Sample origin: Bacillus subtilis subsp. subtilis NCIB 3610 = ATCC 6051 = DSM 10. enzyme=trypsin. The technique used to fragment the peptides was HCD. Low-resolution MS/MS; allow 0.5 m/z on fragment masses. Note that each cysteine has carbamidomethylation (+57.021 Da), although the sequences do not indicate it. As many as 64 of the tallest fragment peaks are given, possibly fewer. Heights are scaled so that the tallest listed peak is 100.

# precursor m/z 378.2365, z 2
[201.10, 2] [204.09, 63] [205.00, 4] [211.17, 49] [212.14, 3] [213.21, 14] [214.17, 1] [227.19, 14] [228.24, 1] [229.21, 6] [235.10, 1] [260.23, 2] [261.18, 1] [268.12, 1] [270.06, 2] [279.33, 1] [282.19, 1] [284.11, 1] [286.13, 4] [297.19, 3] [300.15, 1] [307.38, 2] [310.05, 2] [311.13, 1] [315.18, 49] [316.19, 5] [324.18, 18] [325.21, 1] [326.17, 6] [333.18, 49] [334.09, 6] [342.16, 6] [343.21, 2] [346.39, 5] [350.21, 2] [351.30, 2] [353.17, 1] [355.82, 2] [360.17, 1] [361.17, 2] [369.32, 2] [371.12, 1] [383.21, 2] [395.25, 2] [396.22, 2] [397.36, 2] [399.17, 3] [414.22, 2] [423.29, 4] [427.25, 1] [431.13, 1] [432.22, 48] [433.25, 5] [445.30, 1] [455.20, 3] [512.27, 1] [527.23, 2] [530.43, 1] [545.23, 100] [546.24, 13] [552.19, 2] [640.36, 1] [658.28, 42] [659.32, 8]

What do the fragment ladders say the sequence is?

Precursor m/z 378.2365, charge 2+, neutral mass 754.458 Da.

y-ion ladder, read starting at the C-terminus, from H2O plus a proton (19.018):
y2 204.09: +185.07 = a gap, perhaps A + N, or G + K/Q
y3 333.18: +129.09 = E
y4 432.22: +99.04 = V
y5 545.23: +113.01 = L/I
y6 658.28: +113.05 = L/I
Delta mass, final y ion to intact peptide (MH+): 97.19 = P

b ladder, read from the N-terminal end, beginning with a proton (1.007):
b2 211.17: +210.16 = a gap, perhaps L/I + P
b3 324.18: +113.01 = L/I
b4 423.29: +99.11 = V
End of the b ladder to MH+ - H2O: 314.17 = a gap, perhaps K/Q + W

Together the steps give PLLVE<gap 185.07>, with each open stretch written as its mass. Leu and Ile weigh the same, so both are written L.

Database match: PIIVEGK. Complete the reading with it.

185.07 = GK (calculated 185.116)
The whole peptide comes to 754.459 Da, against 754.458 measured.

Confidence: confident
Labelled peaks:
545.23,y5
204.09,y2
315.18,y3-H2O
333.18,y3
211.17,b2
432.22,y4
658.28,y6
324.18,b3
546.24,y5 iso1
659.32,y6 iso1
433.25,y4 iso1
423.29,b4
395.25,a4
527.23,y5-H2O
414.22,y4-H2O
369.32,p-H2O++